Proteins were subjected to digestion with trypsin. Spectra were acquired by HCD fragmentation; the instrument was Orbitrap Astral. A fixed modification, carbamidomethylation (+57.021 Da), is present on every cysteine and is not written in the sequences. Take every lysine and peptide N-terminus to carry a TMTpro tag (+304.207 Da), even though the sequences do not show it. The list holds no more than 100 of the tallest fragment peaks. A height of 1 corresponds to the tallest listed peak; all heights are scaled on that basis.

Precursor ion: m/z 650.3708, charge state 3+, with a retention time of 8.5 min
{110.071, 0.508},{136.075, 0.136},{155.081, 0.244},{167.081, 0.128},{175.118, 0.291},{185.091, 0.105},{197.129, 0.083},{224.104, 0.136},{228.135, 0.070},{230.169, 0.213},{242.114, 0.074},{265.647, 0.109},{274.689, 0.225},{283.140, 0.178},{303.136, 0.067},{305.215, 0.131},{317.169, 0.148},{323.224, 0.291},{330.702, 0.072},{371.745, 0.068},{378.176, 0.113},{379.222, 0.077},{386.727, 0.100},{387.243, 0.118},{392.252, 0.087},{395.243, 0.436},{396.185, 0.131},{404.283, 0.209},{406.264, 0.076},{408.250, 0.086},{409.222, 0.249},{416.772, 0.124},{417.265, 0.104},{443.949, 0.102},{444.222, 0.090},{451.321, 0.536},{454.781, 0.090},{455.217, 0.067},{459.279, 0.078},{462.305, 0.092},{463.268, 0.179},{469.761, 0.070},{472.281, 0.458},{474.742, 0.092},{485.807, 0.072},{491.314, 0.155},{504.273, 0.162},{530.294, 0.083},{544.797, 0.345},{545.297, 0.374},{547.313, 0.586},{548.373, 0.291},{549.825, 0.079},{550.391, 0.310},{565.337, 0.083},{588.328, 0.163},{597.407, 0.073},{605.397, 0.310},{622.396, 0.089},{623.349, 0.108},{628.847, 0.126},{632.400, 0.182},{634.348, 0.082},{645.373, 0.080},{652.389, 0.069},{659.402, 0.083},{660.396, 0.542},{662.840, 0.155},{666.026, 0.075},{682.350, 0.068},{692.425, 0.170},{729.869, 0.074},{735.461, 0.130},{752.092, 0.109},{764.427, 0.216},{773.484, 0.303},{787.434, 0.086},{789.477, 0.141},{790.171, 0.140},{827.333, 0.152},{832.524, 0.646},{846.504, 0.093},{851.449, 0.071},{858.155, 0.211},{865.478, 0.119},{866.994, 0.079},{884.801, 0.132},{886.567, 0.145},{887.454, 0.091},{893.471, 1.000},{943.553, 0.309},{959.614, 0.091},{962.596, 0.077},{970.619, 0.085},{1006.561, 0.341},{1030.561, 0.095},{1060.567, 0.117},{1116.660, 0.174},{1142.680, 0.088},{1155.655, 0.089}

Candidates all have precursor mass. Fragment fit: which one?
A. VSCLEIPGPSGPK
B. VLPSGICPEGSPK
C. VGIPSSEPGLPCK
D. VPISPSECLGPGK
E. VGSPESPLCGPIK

VSCLEIPGPSGPK, labeled A. Series b and y, matched ions: 15 for A, 5 for B, 2 for C, 3 for D and 2 for E.

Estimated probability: 0.99
Peak labels:
224.104: internal-GPS-H2O
242.114: internal-GPS
274.689: y2^2
305.215: whole tag
386.727: y5-NH3^2
395.243: y5^2
396.185: internal-PGPSG
404.283: b1
451.321: y1
472.281: y7^2
491.314: b2
548.373: y2
605.397: y3
623.349: a3
692.425: y4
764.427: b4
789.477: y5
846.504: y6
865.478: a5
893.471: b5
943.553: y7
1006.561: b6